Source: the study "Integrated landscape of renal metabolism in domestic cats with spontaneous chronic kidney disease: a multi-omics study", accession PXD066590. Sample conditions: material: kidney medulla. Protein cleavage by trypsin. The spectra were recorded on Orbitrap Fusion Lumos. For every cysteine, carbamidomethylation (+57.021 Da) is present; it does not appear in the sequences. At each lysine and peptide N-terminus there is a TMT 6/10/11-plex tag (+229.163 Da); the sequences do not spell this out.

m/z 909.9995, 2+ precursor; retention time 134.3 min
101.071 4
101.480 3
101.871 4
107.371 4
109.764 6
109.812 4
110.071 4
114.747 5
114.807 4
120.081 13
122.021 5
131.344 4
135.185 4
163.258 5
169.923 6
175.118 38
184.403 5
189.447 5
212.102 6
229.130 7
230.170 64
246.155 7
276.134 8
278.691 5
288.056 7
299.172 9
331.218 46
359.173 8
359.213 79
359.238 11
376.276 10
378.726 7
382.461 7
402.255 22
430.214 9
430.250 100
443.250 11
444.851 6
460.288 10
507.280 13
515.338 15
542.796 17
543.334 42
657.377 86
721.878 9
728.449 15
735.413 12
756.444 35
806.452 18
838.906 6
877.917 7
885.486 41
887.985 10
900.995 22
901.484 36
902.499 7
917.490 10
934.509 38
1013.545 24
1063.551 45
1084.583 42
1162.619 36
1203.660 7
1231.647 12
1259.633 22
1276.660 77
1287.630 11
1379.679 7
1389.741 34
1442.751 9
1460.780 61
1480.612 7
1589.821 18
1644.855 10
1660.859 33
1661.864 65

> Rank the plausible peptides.
EAINVEQAFQTIAR (prob. 0.99)

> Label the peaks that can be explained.
imm(Q) at 101.071 | imm(F) at 120.081 | y1 at 175.118 | y2-17 at 229.130 | cleaved tag at 230.170 | y2 at 246.155 | int. FQ at 276.134 | int. AIN at 299.172 | a1 at 331.218 | b1 at 359.213 | y3 at 359.238 | a2 at 402.255 | b2 at 430.250 | y4 at 460.288 | a3 at 515.338 | b3 at 543.334 | b4 at 657.377 | a5 at 728.449 | y6 at 735.413 | b5 at 756.444 | y7 at 806.452 | b6 at 885.486 | parent-18(2+) at 900.995 | parent-17(2+) at 901.484 | y8-17 at 917.490 | y8 at 934.509 | b7 at 1013.545 | y9 at 1063.551 | b8 at 1084.583 | y10 at 1162.619 | a9 at 1203.660 | b9 at 1231.647 | y11-17 at 1259.633 | y11 at 1276.660 | y12 at 1389.741 | b11-18 at 1442.751